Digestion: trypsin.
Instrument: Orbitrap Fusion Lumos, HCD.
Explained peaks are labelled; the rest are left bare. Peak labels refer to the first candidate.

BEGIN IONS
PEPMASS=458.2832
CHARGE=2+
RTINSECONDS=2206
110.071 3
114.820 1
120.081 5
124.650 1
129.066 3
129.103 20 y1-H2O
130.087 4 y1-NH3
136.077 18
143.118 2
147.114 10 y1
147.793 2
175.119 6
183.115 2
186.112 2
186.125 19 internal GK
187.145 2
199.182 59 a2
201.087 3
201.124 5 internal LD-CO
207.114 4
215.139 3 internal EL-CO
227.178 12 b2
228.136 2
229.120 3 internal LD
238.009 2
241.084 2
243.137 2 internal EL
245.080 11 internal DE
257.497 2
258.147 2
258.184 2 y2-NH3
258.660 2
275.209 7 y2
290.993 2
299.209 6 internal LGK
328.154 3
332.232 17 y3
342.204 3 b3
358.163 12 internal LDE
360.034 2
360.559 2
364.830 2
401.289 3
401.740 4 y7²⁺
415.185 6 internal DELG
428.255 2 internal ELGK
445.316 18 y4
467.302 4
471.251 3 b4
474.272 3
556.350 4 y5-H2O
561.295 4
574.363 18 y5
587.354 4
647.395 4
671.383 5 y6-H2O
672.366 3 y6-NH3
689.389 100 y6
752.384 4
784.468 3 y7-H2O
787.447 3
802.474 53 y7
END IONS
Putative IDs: {"LLDELGKK": "99%"}
Matched intensity: 80%
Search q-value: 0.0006
Order not fixed by the main ion series: none